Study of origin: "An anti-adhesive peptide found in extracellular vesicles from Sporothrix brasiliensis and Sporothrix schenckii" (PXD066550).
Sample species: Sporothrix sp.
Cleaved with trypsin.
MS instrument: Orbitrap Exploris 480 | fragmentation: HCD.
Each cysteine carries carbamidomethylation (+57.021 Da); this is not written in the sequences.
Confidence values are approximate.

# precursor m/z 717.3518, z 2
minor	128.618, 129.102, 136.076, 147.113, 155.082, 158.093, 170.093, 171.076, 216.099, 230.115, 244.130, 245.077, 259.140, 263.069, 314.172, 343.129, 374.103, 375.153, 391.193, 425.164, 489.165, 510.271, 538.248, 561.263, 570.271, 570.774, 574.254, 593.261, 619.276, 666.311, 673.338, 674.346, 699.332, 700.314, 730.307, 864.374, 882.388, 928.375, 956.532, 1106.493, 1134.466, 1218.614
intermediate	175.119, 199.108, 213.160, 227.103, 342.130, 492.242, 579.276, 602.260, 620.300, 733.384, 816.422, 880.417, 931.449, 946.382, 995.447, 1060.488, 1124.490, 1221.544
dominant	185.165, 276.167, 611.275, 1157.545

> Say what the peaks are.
[(158.093, "y1-NH3"), (175.119, "y1"), (185.165, "a2"), (199.108, "int(PE-CO)"), (213.160, "b2"), (227.103, "int(PE)"), (230.115, "int(QT)"), (245.077, "int(ED)"), (259.140, "y2-NH3"), (263.069, "int(DM[Oxidation])"), (276.167, "y2"), (342.130, "int(PED)"), (391.193, "y3"), (489.165, "int(PEDM[Oxidation])"), (492.242, "y4"), (579.276, "y10-CH4SO++"), (611.275, "y10++"), (620.300, "y5"), (730.307, "int(PEDM[Oxidation]LQ)"), (733.384, "y6"), (816.422, "y7-CH4SO"), (880.417, "y7"), (931.449, "y8-CH4SO"), (995.447, "y8"), (1060.488, "y9-CH4SO"), (1124.490, "y9"), (1157.545, "y10-CH4SO"), (1221.544, "y10")]

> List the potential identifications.
VIPEDM[Oxidation]LQTDTR
ID confidence: 99%